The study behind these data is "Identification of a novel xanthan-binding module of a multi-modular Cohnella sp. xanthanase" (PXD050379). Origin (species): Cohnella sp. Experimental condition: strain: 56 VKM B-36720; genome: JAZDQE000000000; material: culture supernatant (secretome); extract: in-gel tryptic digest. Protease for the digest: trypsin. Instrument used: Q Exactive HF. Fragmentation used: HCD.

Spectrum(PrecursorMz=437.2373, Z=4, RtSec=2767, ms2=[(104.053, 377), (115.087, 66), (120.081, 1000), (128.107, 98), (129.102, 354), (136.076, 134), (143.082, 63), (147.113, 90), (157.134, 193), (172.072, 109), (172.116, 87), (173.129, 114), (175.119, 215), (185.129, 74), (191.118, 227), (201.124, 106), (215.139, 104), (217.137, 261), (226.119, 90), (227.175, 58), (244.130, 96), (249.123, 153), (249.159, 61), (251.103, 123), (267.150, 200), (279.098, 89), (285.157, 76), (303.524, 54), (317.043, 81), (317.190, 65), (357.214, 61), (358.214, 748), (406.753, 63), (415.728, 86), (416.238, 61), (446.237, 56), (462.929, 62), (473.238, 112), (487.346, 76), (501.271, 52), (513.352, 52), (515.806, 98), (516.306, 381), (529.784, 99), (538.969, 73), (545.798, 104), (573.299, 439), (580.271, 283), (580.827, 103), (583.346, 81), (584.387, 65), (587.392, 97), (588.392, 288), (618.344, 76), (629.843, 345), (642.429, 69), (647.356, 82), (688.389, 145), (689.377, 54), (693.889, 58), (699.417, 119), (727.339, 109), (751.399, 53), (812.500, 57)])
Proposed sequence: MLDKISLDDIRPSSR
Probability correct: 99%
Modifications: none; Formula: C73H128N22O25S; Calculated monoisotopic mass: 1744.9142 Da; Share of listed intensity explained: 32%; Cleavages seen: 11 of 14; Source protein: ATP-binding cassette domain-containing protein (KB449_04080, A0ABT6TBA8); Position in protein: 288-302; Observed mass: 1744.920 Da; Residues whose order the peaks leave open: I10-R11, P12-S14
Annotated peaks: 175.12 y1 | 446.24 y4 | 358.21 y6(2+) | 415.73 y7(2+) | 473.24 y8(2+) | 529.78 y9(2+) | 573.30 y10(2+) | 629.84 y11(2+) | 693.89 y12(2+) | 462.93 y12(3+) | 751.40 y13(2+) | 501.27 y13(3+) | 538.97 y14(3+) | 217.14 a2 | 357.21 internal LDK | 104.05 immonium M